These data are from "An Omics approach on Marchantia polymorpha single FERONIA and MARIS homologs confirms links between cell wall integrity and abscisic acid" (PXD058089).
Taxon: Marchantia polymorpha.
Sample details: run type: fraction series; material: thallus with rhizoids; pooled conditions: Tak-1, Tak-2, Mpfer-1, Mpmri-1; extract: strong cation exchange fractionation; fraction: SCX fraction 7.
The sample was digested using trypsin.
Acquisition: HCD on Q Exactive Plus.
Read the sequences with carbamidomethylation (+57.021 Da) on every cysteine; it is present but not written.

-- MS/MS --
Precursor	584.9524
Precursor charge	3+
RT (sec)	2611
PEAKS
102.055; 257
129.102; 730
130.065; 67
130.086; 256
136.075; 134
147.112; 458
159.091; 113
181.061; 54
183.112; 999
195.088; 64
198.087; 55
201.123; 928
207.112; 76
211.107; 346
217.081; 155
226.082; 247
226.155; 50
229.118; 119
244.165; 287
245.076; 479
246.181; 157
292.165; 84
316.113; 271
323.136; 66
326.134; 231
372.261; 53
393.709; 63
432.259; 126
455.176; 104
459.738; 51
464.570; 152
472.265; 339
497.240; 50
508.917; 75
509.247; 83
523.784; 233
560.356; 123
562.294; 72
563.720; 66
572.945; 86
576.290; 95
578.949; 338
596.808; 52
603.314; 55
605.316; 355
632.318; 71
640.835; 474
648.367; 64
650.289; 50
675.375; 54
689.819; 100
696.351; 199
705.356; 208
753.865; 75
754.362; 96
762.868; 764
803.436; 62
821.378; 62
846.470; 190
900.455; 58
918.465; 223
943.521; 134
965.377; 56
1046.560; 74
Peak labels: 147.112 y_1, 246.181 y_2, 432.259 y_3, 560.356 y_4, 675.375 y_5, 803.436 y_6, 918.465 y_7, 459.738 y_7^2, 1046.560 y_8, 523.784 y_8^2, 605.316 y_9^2, 640.835 y_10^2, 705.356 y_11^2, 762.868 y_12^2, 508.917 y_12^3, 229.118 b_2, 129.102 y_1-H2O, 130.086 y_1-NH3, 393.709 y_6-NH3^2, 900.455 y_7-H2O, 596.808 y_9-NH3^2, 632.318 y_10-NH3^2, 696.351 y_11-H2O^2, 753.865 y_12-H2O^2, 754.362 y_12-NH3^2, 211.107 b_2-H2O, 326.134 b_3-H2O, 455.176 b_4-H2O, 102.055 a_1, 201.123 a_2, 578.949 parent-H2O^3, 217.081 int DE-CO, 245.076 int DE, 292.165 int YK, 316.113 int DEA, 136.075 imm Y, 159.091 imm W, 509.247 y_12^3 isotope
Best hit: EVDEAYKDQDKWVK
Match confidence: confident
Molecular formula: C78H117N19O27
Precursor mass error: -0.7 ppm
Bond coverage: 12 of 13
Source protein: Alpha-1,4 glucan phosphorylase (AXG93_1335s1250, A0A176W7D3)
Location: 802-815